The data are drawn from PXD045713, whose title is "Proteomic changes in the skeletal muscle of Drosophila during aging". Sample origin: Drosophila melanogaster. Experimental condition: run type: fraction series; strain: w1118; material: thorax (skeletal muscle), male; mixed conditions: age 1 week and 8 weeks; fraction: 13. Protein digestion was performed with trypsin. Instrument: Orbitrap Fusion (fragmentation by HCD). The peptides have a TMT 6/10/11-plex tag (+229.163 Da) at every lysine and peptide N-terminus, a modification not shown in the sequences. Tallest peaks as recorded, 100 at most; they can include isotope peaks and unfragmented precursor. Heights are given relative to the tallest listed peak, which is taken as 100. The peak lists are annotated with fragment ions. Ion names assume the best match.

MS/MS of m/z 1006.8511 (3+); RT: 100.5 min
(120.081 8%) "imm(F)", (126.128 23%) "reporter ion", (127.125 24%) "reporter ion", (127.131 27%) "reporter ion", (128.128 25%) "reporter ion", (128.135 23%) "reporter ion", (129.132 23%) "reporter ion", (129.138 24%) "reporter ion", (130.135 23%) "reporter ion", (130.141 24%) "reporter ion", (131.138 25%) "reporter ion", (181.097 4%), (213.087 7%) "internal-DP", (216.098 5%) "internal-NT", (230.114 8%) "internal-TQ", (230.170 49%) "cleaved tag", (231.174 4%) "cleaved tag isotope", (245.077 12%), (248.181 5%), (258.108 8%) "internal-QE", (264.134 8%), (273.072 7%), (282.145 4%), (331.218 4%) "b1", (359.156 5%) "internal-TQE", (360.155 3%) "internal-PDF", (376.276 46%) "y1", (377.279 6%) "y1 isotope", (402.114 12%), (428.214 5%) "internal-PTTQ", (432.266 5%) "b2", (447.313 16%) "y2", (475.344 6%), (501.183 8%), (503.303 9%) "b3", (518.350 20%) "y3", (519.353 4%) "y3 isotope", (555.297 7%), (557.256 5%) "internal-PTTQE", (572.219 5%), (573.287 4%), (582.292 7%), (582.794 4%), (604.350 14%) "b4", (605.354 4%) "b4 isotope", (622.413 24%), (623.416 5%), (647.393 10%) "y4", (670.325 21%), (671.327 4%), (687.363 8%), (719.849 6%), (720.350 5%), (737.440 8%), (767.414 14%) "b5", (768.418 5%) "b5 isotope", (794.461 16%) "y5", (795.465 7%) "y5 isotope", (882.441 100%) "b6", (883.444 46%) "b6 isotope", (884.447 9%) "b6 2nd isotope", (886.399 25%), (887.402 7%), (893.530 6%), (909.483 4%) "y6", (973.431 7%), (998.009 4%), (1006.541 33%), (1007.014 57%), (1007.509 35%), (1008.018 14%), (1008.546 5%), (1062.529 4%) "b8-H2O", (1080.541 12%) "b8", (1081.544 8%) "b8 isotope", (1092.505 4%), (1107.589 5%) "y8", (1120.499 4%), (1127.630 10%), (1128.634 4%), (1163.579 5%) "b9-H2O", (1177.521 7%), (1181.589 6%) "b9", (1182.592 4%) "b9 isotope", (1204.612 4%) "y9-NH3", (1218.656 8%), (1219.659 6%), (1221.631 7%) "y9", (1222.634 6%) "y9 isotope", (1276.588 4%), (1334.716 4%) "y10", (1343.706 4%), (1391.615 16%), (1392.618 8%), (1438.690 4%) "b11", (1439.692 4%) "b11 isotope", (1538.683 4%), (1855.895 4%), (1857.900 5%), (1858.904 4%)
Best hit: TTATYDPTTQEFVINTPDFEAAK (confident)
Modifications: only the fixed ones; Theoretical neutral mass: 3017.5275 Da; Mass error: +1.3 ppm; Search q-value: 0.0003; Neutral mass: 3017.531 Da